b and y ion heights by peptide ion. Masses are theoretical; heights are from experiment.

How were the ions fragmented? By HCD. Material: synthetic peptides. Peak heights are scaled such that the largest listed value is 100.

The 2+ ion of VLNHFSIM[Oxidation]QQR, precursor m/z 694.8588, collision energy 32
<peaks>
  (175.119 100) [y1]
  (213.160 29) [b2]
  (303.178 9) [y2]
  (327.203 10) [b3]
  (431.236 12) [y3]
  (464.262 30) [b4]
  (531.761 60) [y8++]
  (578.271 21) [y4]
  (588.783 50) [y9++]
  (611.330 25) [b5]
  (645.325 27) [y10++]
  (691.356 14) [y5]
  (698.362 10) [b6]
  (778.388 83) [y6]
  (925.456 79) [y7]
  (1062.515 24) [y8]
  (1176.558 14) [y9]
  (1214.599 11) [b10]
</peaks>

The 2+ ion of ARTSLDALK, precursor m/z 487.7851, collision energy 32
<peaks>
  (147.113 56) [y1]
  (228.146 3) [b2]
  (260.197 15) [y2]
  (265.158 1) [b5++]
  (322.672 6) [b6++]
  (329.193 1) [b3]
  (331.234 21) [y3]
  (358.190 5) [b7++]
  (414.732 1) [b8++]
  (416.225 2) [b4]
  (446.261 2) [y4]
  (452.267 1) [y8++]
  (529.309 5) [b5]
  (559.345 1) [y5]
  (644.336 100) [b6]
  (646.377 2) [y6]
  (715.373 91) [b7]
  (747.425 6) [y7]
  (828.457 41) [b8]
</peaks>

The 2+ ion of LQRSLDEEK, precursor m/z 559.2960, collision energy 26
<peaks>
  (147.113 53) [y1]
  (276.155 65) [y2]
  (398.251 5) [b3]
  (405.198 41) [y3]
  (486.243 4) [b8++]
  (502.754 5) [y8++]
  (520.225 3) [y4]
  (598.367 11) [b5]
  (713.394 80) [b6]
  (720.341 4) [y6]
  (842.437 100) [b7]
  (876.442 4) [y7]
  (971.479 74) [b8]
</peaks>

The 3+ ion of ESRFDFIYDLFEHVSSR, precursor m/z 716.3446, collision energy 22
<peaks>
  (293.159 24) [y5++]
  (349.183 58) [y3]
  (431.214 58) [y7++]
  (448.251 30) [y4]
  (487.756 100) [y8++]
  (585.310 76) [y5]
  (587.264 58) [b9++]
  (643.806 25) [b10++]
  (714.353 88) [y6]
  (782.347 26) [b6]
  (850.391 66) [b13++]
  (861.421 29) [y7]
  (895.431 55) [b7]
  (899.925 67) [b14++]
  (974.505 25) [y8]
  (1173.521 76) [b9]
</peaks>

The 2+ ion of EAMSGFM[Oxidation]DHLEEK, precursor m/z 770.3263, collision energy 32
<peaks>
  (147.113 26) [y1]
  (201.087 100) [b2]
  (276.155 42) [y2]
  (332.127 17) [b3]
  (405.198 24) [y3]
  (419.159 6) [b4]
  (518.282 25) [y4]
  (532.740 4) [y8++]
  (561.250 25) [y9++]
  (604.766 60) [y10++]
  (655.341 44) [y5]
  (670.286 37) [y11++]
  (705.805 7) [y12++]
  (770.368 44) [y6]
  (917.403 23) [y7]
  (1022.371 6) [b9]
  (1064.472 20) [y8]
  (1121.493 49) [y9]
  (1135.455 6) [b10]
  (1208.525 63) [y10]
  (1264.497 7) [b11]
  (1339.566 19) [y11]
</peaks>

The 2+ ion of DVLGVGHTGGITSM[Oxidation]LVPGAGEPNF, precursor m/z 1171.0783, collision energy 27
<peaks>
  (166.086 1) [y1]
  (215.103 1) [b2]
  (280.129 4) [y2]
  (328.187 1) [b3]
  (377.182 49) [y3]
  (385.208 1) [b4]
  (484.277 1) [b5]
  (506.225 1) [y4]
  (541.298 1) [b6]
  (554.293 1) [b12++]
  (563.246 1) [y5]
  (597.809 1) [b13++]
  (634.283 1) [y6]
  (671.327 1) [b14++]
  (678.357 1) [b7]
  (691.305 1) [y7]
  (727.869 1) [b15++]
  (777.403 1) [b16++]
  (779.405 2) [b8]
  (788.357 100) [y8]
  (825.930 1) [b17++]
  (836.426 1) [b9]
  (887.426 3) [y9]
  (889.959 1) [b19++]
  (893.448 1) [b10]
  (982.991 1) [b21++]
  (1000.510 1) [y10]
  (1006.532 3) [b11]
  (1107.579 1) [b12]
  (1147.545 1) [y11]
  (1194.611 1) [b13]
  (1234.577 1) [y12]
  (1341.647 1) [b14]
  (1454.731 1) [b15]
  (1553.799 1) [b16]
</peaks>

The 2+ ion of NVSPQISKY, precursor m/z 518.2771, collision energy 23
<peaks>
  (182.081 6) [y1]
  (214.119 42) [b2]
  (301.151 8) [b3]
  (310.176 3) [y2]
  (368.205 5) [y6++]
  (397.208 7) [y3]
  (398.203 1) [b4]
  (411.721 7) [y7++]
  (461.256 3) [y8++]
  (510.292 4) [y4]
  (526.262 1) [b5]
  (638.351 1) [y5]
  (639.346 3) [b6]
  (726.378 3) [b7]
  (735.404 36) [y6]
  (822.436 100) [y7]
  (854.473 2) [b8]
  (921.504 2) [y8]
</peaks>

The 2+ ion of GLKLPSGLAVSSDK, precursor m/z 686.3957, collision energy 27
<peaks>
  (147.113 2) [y1]
  (171.113 2) [b2]
  (262.140 1) [y2]
  (299.208 14) [b3]
  (327.203 1) [b7++]
  (349.172 1) [y3]
  (412.292 70) [b4]
  (419.263 1) [b9++]
  (436.204 5) [y4]
  (468.797 1) [b10++]
  (480.753 3) [y10++]
  (509.345 1) [b5]
  (535.272 2) [y5]
  (537.295 3) [y11++]
  (596.377 1) [b6]
  (601.343 17) [y12++]
  (606.309 3) [y6]
  (613.343 1) [b13++]
  (653.398 1) [b7]
  (657.885 1) [y13++]
  (719.393 1) [y7]
  (766.482 1) [b8]
  (776.415 2) [y8]
  (837.519 1) [b9]
  (863.447 3) [y9]
  (936.588 1) [b10]
  (960.500 100) [y10]
  (1023.620 1) [b11]
  (1073.584 17) [y11]
  (1110.652 1) [b12]
  (1201.679 1) [y12]
  (1225.679 1) [b13]
</peaks>

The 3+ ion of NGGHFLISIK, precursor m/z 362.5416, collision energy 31
<peaks>
  (147.113 88) [y1]
  (172.072 1) [b2]
  (174.118 3) [y3++]
  (230.660 3) [y4++]
  (260.197 21) [y2]
  (347.229 100) [y3]
  (366.152 2) [b4]
  (429.266 6) [y7++]
  (457.777 4) [y8++]
  (460.313 32) [y4]
  (486.287 4) [y9++]
  (513.220 1) [b5]
  (573.397 6) [y5]
  (626.305 1) [b6]
  (720.465 10) [y6]
</peaks>

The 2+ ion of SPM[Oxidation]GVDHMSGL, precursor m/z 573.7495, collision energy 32
<peaks>
  (132.102 39) [y1]
  (185.092 22) [b2]
  (189.123 26) [y2]
  (276.155 14) [y3]
  (330.145 6) [y6++]
  (332.127 5) [b3]
  (370.655 28) [b7++]
  (407.196 10) [y4]
  (436.175 24) [b8++]
  (479.691 8) [b9++]
  (530.234 59) [y10++]
  (544.255 12) [y5]
  (603.244 12) [b6]
  (659.282 14) [y6]
  (740.303 25) [b7]
  (758.350 6) [y7]
  (815.372 100) [y8]
  (871.344 5) [b8]
  (962.407 24) [y9]
</peaks>

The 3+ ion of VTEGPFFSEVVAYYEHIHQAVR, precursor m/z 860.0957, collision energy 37
<peaks>
  (175.119 23) [y1]
  (201.123 45) [b2]
  (345.224 16) [y3]
  (430.746 22) [y7++]
  (473.283 31) [y4]
  (576.799 14) [y9++]
  (610.342 98) [y5]
  (658.331 19) [y10++]
  (693.849 27) [y11++]
  (723.426 47) [y6]
  (743.383 41) [y12++]
  (860.485 73) [y7]
  (900.955 21) [y15++]
  (974.489 19) [y16++]
  (989.528 44) [y8]
  (1152.591 88) [y9]
  (1315.654 58) [y10]
  (1386.691 100) [y11]
  (1485.760 52) [y12]
  (1584.828 26) [y13]
</peaks>

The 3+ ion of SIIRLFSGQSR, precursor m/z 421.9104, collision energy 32
<peaks>
  (175.119 5) [y1]
  (201.123 5) [b2]
  (235.658 1) [b4++]
  (262.151 3) [y2]
  (267.635 1) [y5++]
  (292.200 1) [b5++]
  (314.207 1) [b3]
  (390.210 2) [y3]
  (447.231 8) [y4]
  (470.309 5) [b4]
  (475.762 7) [y8++]
  (532.304 100) [y9++]
  (534.263 15) [y5]
  (583.393 3) [b5]
  (588.846 5) [y10++]
  (681.331 5) [y6]
  (730.461 1) [b6]
  (794.416 8) [y7]
  (817.493 1) [b7]
</peaks>

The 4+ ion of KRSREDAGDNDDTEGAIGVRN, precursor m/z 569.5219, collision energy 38
<peaks>
  (133.061 23) [y1]
  (279.672 5) [y5++]
  (285.203 4) [b2]
  (289.162 5) [y2]
  (329.193 3) [b5++]
  (386.707 19) [b6++]
  (388.230 8) [y3]
  (415.525 4) [b11+++]
  (422.225 2) [b7++]
  (445.252 100) [y4]
  (450.736 3) [b8++]
  (487.550 3) [b13+++]
  (508.249 37) [b9++]
  (558.336 39) [y5]
  (565.271 13) [b10++]
  (622.784 26) [b11++]
  (629.373 7) [y6]
  (680.298 51) [b12++]
  (686.394 43) [y7]
  (716.819 5) [y14++]
  (730.822 8) [b13++]
  (795.343 5) [b14++]
  (809.851 3) [y16++]
  (815.437 7) [y8]
  (823.854 17) [b15++]
  (859.372 10) [b16++]
</peaks>